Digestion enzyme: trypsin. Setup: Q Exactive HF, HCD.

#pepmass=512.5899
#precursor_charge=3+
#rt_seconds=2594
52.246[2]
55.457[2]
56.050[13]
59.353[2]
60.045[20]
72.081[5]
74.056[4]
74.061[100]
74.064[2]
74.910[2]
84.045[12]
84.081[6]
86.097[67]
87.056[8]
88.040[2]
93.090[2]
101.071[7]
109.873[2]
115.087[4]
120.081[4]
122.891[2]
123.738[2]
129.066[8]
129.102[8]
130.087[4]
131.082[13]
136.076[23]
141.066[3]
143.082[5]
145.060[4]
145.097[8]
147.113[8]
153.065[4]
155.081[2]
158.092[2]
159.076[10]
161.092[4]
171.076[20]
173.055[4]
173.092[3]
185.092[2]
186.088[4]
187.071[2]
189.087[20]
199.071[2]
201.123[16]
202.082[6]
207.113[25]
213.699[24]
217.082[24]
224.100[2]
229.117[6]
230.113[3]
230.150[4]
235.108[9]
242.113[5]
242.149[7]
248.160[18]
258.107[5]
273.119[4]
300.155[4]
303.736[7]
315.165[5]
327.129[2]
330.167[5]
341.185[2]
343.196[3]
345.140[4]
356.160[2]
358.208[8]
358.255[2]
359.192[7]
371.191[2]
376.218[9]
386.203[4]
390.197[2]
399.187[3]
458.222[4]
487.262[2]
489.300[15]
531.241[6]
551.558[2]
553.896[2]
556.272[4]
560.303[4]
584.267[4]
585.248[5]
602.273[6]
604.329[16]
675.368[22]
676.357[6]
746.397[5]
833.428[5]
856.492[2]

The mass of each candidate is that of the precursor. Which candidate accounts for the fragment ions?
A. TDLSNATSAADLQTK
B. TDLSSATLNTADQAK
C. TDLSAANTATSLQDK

Chosen: A (TDLSNATSAADLQTK).

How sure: 0.99
Annotated peaks: 60.045 = immonium S, 74.061 = y(1)^2+, 84.045 = immonium Q-NH3, 84.081 = immonium K-NH3, 86.097 = immonium L/I, 87.056 = immonium N, 88.040 = immonium D, 101.071 = immonium Q, 115.087 = internal-AA-CO, 129.102 = y(1)-H2O, 130.087 = y(1)-NH3, 131.082 = internal-SA-CO, 141.066 = internal-SA-H2O, 143.082 = internal-AA, 145.097 = internal-AT-CO, 147.113 = y(1), 155.081 = internal-AT-H2O, 158.092 = internal-NA-CO, 159.076 = internal-SA, 173.092 = internal-AT, 186.088 = internal-NA, 187.071 = internal-AD, 189.087 = a(2), 199.071 = b(2)-H2O, 201.123 = internal-LS, 202.082 = internal-SN, 217.082 = b(2), 229.117 = internal-DL, 230.113 = internal-QT, 230.150 = y(2)-H2O, 242.149 = internal-LQ, 248.160 = y(2), 258.107 = internal-AAD, 273.119 = internal-SNA, 300.155 = internal-ADL, 315.165 = internal-LSN, 330.167 = b(3), 343.196 = internal-LQT, 345.140 = internal-SAAD, 358.208 = y(3)-H2O, 359.192 = y(3)-NH3, 371.191 = internal-AADL, 376.218 = y(3), 386.203 = internal-LSNA, 399.187 = b(4)-H2O, 458.222 = internal-DLQT, 489.300 = y(4), 531.241 = b(5), 584.267 = b(6)-H2O, 585.248 = b(6)-NH3, 602.273 = b(6), 604.329 = y(5), 675.368 = y(6), 746.397 = y(7), 833.428 = y(8)